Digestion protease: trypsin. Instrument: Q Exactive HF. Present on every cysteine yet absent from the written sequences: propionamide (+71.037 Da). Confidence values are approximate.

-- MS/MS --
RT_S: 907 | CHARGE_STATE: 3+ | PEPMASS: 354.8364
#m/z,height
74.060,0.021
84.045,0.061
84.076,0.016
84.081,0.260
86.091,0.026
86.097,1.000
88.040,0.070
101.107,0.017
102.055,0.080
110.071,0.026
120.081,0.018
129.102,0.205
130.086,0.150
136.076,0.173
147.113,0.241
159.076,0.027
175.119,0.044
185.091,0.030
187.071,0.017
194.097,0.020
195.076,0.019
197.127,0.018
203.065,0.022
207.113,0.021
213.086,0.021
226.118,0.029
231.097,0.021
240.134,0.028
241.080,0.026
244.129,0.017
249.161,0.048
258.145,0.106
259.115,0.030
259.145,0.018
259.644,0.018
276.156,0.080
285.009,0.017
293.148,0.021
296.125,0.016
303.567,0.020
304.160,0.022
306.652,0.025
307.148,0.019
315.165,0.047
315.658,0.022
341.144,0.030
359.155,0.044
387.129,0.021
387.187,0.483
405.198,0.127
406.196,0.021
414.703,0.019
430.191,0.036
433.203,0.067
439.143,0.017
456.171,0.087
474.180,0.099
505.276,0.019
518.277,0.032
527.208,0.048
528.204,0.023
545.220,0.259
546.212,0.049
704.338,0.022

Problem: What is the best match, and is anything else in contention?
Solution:
1) DDKDAIEEK (prob. 0.98)

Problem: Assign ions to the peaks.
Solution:
mz,ion
74.060,y1^2
84.045,imm E-H2O
84.081,imm K-NH3
86.097,imm L/I
88.040,a1
101.107,imm K
102.055,imm E
129.102,y1-H2O
130.086,y1-NH3
147.113,y1
159.076,int. DA-CO
187.071,int. DA
194.097,y3-H2O^2
203.065,a2
244.129,int. DK
258.145,y2-H2O
259.644,y4^2
276.156,y2
315.165,int. KDA
341.144,b3-H2O
359.155,b3
387.187,y3-H2O
405.198,y3
430.191,int. DKDA
456.171,b4-H2O
474.180,b4
518.277,y4
527.208,b5-H2O
545.220,b5
704.338,y6

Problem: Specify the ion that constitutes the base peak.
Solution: The ion at m/z 86.097 is imm L/I, corresponding to the immonium ion of leucine or isoleucine.

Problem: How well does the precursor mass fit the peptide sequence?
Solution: Taking 354.8365 as the calculated m/z, the error equals -0.3 ppm.

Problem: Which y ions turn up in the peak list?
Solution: y1, y2, y3, y4 and y6.

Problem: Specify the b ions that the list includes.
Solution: b3, b4 and b5.